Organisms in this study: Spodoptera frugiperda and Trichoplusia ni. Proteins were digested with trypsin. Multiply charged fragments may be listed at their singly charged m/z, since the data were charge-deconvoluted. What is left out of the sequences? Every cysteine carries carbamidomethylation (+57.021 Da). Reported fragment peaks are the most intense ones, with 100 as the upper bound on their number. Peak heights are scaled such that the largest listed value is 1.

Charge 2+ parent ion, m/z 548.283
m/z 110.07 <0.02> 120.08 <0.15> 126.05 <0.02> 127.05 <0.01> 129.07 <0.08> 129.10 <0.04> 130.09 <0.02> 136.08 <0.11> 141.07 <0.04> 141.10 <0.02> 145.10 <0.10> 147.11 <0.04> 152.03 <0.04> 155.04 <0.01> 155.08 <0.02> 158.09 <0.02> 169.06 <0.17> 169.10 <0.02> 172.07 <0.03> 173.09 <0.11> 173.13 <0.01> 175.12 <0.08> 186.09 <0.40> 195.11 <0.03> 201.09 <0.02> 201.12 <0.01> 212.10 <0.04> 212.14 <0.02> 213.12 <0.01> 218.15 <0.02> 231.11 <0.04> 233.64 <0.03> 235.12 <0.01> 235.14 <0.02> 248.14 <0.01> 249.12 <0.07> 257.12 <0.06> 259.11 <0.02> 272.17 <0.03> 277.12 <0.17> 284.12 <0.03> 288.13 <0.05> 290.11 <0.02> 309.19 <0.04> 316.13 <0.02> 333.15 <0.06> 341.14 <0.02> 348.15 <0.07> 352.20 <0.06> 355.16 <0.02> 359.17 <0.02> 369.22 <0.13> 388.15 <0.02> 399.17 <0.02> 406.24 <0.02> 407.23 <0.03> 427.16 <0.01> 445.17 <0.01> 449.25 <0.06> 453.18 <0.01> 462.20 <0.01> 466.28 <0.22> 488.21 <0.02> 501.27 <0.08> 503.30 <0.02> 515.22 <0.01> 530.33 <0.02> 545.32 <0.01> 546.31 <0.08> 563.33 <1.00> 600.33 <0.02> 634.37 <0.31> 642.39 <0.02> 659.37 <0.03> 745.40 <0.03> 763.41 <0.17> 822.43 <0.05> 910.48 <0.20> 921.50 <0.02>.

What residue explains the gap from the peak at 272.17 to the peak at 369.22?
The interval measures 97.05 and matches proline (P), residue mass 97.05.

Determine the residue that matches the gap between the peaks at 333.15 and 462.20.
The residue mass of glutamate (E) is 129.04, which matches the gap of 129.05.

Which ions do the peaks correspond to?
[(120.08, "F immonium"), (141.10, "AP-CO internal"), (158.09, "a2"), (169.06, "b2-NH3"), (169.10, "AP internal"), (173.09, "EA-CO internal"), (175.12, "y1"), (186.09, "b2"), (195.11, "PP internal"), (201.09, "EA internal"), (249.12, "FE-CO internal"), (259.11, "FE-H2O internal"), (272.17, "y2"), (277.12, "FE internal"), (316.13, "b3-NH3"), (333.15, "b3"), (348.15, "FEA internal"), (352.20, "y3-NH3"), (369.22, "y3"), (445.17, "b4-NH3"), (449.25, "y4-NH3"), (462.20, "b4"), (466.28, "y4"), (515.22, "b5-H2O"), (546.31, "y5-NH3"), (563.33, "y5"), (634.37, "y6"), (745.40, "y7-H2O"), (763.41, "y7"), (910.48, "y8")]

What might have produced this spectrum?
GQFEAPPPPR
How sure: very strong, 99%
Could also be: none

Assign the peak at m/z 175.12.
It is y1 at m/z 175.12: the last residue (R), charge 1+.

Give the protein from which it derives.
Scaffold attachment factor B1 isoform X1 (LOC118278276, A0A9R0DHD2, Spodoptera frugiperda), residues 586 to 595; number of other genes with the same peptide: 2.